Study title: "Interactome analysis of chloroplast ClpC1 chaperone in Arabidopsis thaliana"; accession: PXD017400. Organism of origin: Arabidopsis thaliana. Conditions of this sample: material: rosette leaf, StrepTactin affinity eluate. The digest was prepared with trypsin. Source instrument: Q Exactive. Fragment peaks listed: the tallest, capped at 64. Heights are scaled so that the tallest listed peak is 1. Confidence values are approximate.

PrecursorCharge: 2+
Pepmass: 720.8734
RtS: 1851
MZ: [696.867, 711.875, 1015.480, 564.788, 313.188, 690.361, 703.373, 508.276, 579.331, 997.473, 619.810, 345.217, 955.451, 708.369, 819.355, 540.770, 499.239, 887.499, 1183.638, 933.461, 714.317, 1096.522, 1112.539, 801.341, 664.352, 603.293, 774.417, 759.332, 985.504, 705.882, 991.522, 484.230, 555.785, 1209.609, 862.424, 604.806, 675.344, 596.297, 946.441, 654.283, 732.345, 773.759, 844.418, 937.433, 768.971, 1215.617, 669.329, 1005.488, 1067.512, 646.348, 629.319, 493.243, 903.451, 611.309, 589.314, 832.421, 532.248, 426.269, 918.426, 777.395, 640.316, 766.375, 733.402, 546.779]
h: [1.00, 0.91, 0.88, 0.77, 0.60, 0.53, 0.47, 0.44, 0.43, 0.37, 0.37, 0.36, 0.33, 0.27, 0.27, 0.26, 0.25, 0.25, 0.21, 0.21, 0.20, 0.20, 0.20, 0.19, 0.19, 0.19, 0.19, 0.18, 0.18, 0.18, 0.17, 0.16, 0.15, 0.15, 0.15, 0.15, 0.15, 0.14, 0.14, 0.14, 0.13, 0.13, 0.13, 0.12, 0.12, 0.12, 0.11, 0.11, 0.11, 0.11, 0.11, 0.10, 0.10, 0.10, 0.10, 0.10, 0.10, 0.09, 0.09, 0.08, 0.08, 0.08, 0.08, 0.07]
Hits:
1) IAQIPVSEAYLGR, carrying an aluminium ion in place of three protons (+23.958 Da) at an undetermined site: fairly high, 90%
Protein: ATP synthase subunit alpha, chloroplastic (atpA, P56757) | Residues: 95-107 | Taxon: Arabidopsis thaliana | Measured neutral mass: 1439.732 Da
Interpreted peaks: 313.188 (b3); 426.269 (b4); 499.239 (y9-H2O++); 555.785 (y10-H2O++); 564.788 (y10++); 579.331 (y5); 619.810 (y11-H2O++); 711.875 (prec-H2O++); 714.317 (y6-H2O); 801.341 (y7-H2O); 819.355 (y7); 844.418 (b8-H2O); 862.424 (b8); 918.426 (y8); 933.461 (b9); 997.473 (y9-H2O); 1015.480 (y9); 1096.522 (b10); 1209.609 (b11)